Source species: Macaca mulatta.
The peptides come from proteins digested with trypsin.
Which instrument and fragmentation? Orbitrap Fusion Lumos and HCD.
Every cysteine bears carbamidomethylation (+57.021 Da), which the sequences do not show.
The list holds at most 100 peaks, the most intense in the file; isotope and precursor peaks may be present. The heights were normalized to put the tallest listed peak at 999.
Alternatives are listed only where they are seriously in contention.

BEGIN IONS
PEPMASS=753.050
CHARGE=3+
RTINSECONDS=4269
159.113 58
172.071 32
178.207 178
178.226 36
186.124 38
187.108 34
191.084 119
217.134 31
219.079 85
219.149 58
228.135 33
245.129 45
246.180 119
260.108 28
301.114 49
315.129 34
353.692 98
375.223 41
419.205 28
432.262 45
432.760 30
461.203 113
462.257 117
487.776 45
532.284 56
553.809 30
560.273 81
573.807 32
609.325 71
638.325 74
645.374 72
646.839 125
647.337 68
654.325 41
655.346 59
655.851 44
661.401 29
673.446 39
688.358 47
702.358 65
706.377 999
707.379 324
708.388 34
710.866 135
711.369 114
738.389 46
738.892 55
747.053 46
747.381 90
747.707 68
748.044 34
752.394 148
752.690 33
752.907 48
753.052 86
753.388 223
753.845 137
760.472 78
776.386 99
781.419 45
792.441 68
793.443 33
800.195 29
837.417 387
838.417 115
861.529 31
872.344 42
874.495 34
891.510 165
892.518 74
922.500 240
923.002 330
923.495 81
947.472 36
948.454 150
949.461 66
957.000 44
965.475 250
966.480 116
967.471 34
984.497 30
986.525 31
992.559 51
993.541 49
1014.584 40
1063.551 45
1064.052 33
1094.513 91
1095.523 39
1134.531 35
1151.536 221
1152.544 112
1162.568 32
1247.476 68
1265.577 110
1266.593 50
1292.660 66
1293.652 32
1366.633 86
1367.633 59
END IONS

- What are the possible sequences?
  MSGKKLFVTNGEQMPFSEVK
How sure: confident
Next best: none

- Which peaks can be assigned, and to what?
  246.180 y2, 375.223 y3, 462.257 y4, 609.325 y5, 706.377 y6, 353.692 y6++, 837.417 y7, 965.475 y8, 1094.513 y9, 1151.536 y10, 1265.577 y11, 1366.633 y12, 1063.551 y19++, 219.079 b2, 645.374 b6, 792.441 b7, 891.510 b8, 992.559 b9, 553.809 b10++, 1292.660 b12, 646.839 b12++, 710.866 b13++, 776.386 b14++, 688.358 y6-H2O, 947.472 y8-H2O, 948.454 y8-NH3, 487.776 b9-H2O++, 573.807 b11-NH3++, 638.325 b12-NH3++, 702.358 b13-NH3++, 191.084 a2, 747.053 precursor-H2O+++, 747.381 precursor-NH3+++, 753.052 precursor+++, 172.071 NG internal, 186.124 GK internal, 217.134 PF-CO internal, 245.129 PF internal, 260.108 QM internal, 301.114 NGE internal, 315.129 GEQ internal, 461.203 PFSE internal, 560.273 PFSEV internal, 647.337 b12++ isotope, 707.379 y6 isotope, 708.388 y6 2nd isotope, 711.369 b13++ isotope, 753.388 precursor+++ isotope, 793.443 b7 isotope, 838.417 y7 isotope, 892.518 b8 isotope, 949.461 y8-NH3 isotope, 966.480 y8 isotope, 1064.052 y19++ isotope, 1095.523 y9 isotope, 1152.544 y10 isotope, 1367.633 y12 isotope

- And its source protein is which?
  Mannose-binding protein C (EGK_19693, G7N228), residues 134 to 153; number of other genes with the same peptide: 1.

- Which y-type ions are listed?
  y2, y3, y4, y5, y6, y7, y8, y9, y10, y11, y12 and y19.

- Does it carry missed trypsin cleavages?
  The peptide has 2, after K4 and K5.

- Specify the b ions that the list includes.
  b2, b6, b7, b8, b9, b10, b12, b13 and b14.